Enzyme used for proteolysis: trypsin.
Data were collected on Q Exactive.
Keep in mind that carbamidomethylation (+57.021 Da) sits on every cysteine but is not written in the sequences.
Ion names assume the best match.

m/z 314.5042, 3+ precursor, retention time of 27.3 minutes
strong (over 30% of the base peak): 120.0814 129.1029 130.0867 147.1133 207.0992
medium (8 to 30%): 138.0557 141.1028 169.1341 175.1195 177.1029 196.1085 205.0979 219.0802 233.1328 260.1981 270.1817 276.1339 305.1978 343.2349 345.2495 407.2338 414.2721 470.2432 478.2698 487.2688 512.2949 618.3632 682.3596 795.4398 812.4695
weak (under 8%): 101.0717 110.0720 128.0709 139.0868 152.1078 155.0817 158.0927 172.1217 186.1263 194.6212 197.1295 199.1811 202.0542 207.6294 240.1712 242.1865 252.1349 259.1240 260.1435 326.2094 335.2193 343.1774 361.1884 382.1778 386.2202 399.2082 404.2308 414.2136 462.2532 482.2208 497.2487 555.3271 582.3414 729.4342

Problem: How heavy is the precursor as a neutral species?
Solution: 940.491 Da, i.e. (m/z − 1.00728) × 3.

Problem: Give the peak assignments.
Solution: 120.08 immonium F; 129.10 y1-H2O; 130.09 y1-NH3; 147.11 y1; 242.19 y2-H2O; 260.14 b2; 260.20 y2; 276.13 GFA internal; 343.23 y3-CH4SO; 404.23 KGFA internal; 407.23 y3; 414.27 y4-CH4SO; 478.27 y4; 618.36 y6-CH4SO; 682.36 y6

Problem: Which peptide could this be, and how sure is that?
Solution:
  MKGFAM[Oxidation]IK, probability 0.99